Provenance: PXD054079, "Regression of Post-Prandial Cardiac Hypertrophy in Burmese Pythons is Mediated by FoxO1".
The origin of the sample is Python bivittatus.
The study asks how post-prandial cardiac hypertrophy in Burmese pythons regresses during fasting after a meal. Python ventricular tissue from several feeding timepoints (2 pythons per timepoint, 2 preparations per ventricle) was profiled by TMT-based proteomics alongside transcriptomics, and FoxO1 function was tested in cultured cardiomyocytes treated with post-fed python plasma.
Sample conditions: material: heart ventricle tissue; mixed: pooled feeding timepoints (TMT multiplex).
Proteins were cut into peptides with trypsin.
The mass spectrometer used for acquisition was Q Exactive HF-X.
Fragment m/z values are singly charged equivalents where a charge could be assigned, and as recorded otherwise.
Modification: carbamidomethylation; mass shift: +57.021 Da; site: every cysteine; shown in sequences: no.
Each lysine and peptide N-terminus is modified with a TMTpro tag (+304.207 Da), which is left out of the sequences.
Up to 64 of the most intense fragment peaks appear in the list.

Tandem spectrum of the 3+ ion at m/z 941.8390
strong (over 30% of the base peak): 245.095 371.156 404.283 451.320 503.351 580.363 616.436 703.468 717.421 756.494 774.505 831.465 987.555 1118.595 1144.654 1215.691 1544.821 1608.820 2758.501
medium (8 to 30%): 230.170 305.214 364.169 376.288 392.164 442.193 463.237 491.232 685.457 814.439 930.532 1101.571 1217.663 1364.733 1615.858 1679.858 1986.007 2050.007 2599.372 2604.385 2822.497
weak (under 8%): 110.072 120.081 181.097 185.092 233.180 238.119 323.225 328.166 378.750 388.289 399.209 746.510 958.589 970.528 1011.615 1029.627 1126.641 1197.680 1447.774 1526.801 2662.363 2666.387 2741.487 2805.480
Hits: {"VVISAPSADAPM[+15.9949]FVMGVNHEK": "confident, 99%"}
Molecular formula: C113[13C]14H205N27[15N]4O36S2; Mass error: -0.2 ppm; Bond coverage: 18 of 20; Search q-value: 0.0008; Source protein: Glyceraldehyde-3-phosphate dehydrogenase (GAPDH, A0A9F2QX93); Position in protein: 117-137; Precursor neutral mass: 2822.495 Da; Stretches of unproven order: P6-S7, P11-M12
Explained peaks: y1 = 451.320 | y2 = 580.363 | y3 = 717.421 | y4 = 831.465 | y5 = 930.532 | y6 = 987.555 | y7 = 1118.595 | y8 = 1217.663 | y9 = 1364.733 | y11 = 1608.820 | y12 = 1679.858 | y16 = 2050.007 | b1 = 404.283 | b2 = 503.351 | b3 = 616.436 | b4 = 703.468 | b5 = 774.505 | b7 = 958.589 | b8 = 1029.627 | b9 = 1144.654 | b10 = 1215.691 | y4-17 = 814.439 | y6-17 = 970.528 | y7-17 = 1101.571 | y10-64 = 1447.774 | y11-64 = 1544.821 | y12-64 = 1615.858 | y16-64 = 1986.007 | b4-18 = 685.457 | b5-18 = 756.494 | b8-18 = 1011.615 | b9-18 = 1126.641 | b10-18 = 1197.680 | a1 = 376.288 | a5 = 746.510 | int. PS = 185.092 | int. PM[+15.9949] = 245.095 | int. PSAD = 371.156 | int. PM[+15.9949]F = 392.164 | int. PSADA = 442.193 | int. PM[+15.9949]FV = 491.232 | immonium H = 110.072 | immonium F = 120.081 | tag ion = 305.214